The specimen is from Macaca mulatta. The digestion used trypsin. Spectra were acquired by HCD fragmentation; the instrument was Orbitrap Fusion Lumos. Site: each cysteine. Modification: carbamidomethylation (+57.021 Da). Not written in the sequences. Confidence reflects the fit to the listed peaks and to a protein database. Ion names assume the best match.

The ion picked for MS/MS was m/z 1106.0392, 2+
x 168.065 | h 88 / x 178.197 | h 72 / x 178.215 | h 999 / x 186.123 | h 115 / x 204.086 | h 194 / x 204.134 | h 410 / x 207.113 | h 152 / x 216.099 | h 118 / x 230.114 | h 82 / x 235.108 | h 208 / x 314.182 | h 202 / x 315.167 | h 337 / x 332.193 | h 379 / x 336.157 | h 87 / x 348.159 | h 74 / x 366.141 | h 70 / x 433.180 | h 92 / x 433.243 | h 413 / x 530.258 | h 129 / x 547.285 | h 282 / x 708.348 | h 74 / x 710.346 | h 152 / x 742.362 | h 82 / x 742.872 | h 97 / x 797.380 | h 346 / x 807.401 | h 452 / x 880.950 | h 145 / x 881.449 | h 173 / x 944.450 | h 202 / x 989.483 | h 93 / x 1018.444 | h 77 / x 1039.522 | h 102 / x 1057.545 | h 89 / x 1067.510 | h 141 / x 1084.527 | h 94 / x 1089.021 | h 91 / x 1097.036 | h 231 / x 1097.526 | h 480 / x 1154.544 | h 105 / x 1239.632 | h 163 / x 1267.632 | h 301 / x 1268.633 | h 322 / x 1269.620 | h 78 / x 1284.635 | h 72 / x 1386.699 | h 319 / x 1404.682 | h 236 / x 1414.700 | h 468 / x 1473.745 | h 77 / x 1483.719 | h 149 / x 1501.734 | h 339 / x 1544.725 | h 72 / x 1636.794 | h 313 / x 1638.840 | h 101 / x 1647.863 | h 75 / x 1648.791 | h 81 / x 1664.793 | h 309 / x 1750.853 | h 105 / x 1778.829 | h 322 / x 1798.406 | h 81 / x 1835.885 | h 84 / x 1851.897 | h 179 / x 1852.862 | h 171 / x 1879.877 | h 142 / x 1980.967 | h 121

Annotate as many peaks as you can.
186.123,y2-18
204.134,y2
207.113,a2
216.099,int NT
230.114,int TQ
235.108,b2
314.182,y3-18
315.167,y3-17
332.193,y3
336.157,b3
433.243,y4
530.258,y5-17
547.285,y5
710.346,y6
742.362,b13-18^2
797.380,y7
807.401,b7
880.950,y15^2
881.449,y15^2 13C
944.450,y8
1039.522,y9-18
1057.545,y9
1067.510,b9
1097.036,precursor-18^2
1097.526,precursor-17^2
1154.544,b10
1239.632,a11
1267.632,b11
1268.633,b11 13C
1386.699,a12
1404.682,y12
1414.700,b12
1473.745,a13
1483.719,b13-18
1501.734,b13
1636.794,a14
1664.793,b14
1750.853,a15
1778.829,b15
1851.897,a16
1879.877,b16

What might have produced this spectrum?
AYTDLSRPYSLFSYNTQGK (prob. 0.99)

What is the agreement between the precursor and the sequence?
theoretical_mz=1106.0395; error=-0.2 ppm.

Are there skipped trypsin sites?
There are none.

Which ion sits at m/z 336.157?
The ion b3 gives the peak at m/z 336.157; it corresponds to the first 3 residues (AYT), charge 1+.